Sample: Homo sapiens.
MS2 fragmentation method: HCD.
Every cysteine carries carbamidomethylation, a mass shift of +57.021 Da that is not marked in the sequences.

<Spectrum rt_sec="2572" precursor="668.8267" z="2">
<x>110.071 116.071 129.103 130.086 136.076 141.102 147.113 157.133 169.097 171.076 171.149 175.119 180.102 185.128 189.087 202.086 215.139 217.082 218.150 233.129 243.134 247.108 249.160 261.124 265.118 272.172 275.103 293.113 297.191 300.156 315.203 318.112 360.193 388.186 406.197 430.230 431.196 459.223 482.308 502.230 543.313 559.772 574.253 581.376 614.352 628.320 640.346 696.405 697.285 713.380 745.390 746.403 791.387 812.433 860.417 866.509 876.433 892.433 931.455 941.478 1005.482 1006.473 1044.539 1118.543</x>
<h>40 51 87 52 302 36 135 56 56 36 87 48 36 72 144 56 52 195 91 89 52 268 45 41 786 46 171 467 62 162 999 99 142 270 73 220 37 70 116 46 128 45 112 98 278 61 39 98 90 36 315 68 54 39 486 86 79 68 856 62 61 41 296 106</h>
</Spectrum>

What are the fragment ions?
ion	m/z
y1 +K	147.113
y2 +A	218.150
y3 +P	315.203
y4 +D	430.230
y5 +L	543.313
y6 +A	614.352
y7 +M	745.390
y8 +D	860.417
y9 +A	931.455
y10 +I	1044.539
b2 +EY	293.113
b3 +I	406.197
y1-H2O	129.103
y1-NH3	130.086
y3-H2O	297.191
b2-H2O	275.103
b3-H2O	388.186
b4-H2O	459.223
b5-H2O	574.253
a2	265.118
internal-PA-CO	141.102
internal-IA-CO	157.133
internal-PA	169.097
internal-IA	185.128
internal-IAD	300.156
internal-ADM	318.112
internal-IADM	431.196
Y immonium	136.076

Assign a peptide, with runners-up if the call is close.
* EYIADMALDPAK - high, 99%